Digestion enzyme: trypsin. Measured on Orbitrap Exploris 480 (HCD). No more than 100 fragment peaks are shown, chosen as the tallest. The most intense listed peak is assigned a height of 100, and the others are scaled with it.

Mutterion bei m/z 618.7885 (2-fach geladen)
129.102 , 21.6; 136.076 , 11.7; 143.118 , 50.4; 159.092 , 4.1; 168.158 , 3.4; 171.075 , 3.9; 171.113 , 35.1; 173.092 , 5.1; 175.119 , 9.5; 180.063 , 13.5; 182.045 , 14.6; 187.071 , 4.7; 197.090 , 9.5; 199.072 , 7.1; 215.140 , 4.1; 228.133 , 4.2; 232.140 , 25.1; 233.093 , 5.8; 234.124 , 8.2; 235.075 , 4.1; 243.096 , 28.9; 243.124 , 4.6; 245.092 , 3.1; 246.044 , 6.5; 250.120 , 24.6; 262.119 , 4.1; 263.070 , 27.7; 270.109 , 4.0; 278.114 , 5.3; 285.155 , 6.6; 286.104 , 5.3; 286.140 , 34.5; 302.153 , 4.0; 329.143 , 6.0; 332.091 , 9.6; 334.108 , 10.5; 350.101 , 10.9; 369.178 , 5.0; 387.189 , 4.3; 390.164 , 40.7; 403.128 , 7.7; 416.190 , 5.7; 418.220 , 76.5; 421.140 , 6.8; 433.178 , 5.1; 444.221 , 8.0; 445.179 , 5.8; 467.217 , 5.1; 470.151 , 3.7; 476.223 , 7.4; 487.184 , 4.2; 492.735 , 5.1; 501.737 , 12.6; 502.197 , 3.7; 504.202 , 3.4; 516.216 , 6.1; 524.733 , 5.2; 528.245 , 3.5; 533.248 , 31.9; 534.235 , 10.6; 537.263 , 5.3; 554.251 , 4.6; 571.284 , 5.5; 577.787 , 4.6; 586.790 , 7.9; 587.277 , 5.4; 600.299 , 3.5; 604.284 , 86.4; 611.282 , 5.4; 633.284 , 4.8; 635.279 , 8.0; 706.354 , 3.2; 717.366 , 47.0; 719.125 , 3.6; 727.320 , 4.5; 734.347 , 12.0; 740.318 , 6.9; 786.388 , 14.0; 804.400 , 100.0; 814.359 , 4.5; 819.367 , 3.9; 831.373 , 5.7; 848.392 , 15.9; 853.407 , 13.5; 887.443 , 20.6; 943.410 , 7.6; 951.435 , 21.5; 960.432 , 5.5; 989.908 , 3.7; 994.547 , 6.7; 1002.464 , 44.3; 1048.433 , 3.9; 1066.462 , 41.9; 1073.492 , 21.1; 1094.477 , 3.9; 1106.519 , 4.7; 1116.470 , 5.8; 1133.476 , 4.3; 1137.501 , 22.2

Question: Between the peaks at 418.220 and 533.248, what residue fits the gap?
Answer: gap=115.028; residue=aspartate (D); residue mass=115.027

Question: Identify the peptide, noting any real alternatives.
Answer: VADM[Oxidation]SLADWGR
Probability correct: 99%

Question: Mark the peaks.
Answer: a2 = 143.118, W immonium = 159.092, b2 = 171.113, y1 = 175.119, internal-AD = 187.071, y2 = 232.140, internal-M[Oxidation]S = 235.075, internal-DM[Oxidation] = 263.070, b3 = 286.140, internal-DM[Oxidation]S-H2O = 332.091, internal-ADM[Oxidation] = 334.108, internal-DM[Oxidation]S = 350.101, b4-CH4SO = 369.178, internal-SLAD = 387.189, y3 = 418.220, internal-ADM[Oxidation]S = 421.140, b4 = 433.178, y8-CH4SO^2+ = 444.221, y8-H2O^2+ = 467.217, y8^2+ = 476.223, b5-H2O = 502.197, y4-NH3 = 516.216, y9-H2O^2+ = 524.733, y4 = 533.248, p-CH4SO^2+ = 586.790, y5 = 604.284, y6 = 717.366, y7-H2O = 786.388, y7 = 804.400, y8-CH4SO = 887.443, y8 = 951.435, y9-CH4SO = 1002.464, y9 = 1066.462, y10 = 1137.501

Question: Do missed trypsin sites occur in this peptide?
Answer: None present.

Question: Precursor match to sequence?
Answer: Computed m/z 618.7875, giving +1.6 ppm error.

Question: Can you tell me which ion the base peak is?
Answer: The annotation at m/z 804.400 is y7, which stands for the last 7 residues (SLADWGR), charge 1+.

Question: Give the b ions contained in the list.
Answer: b2, b3 and b4.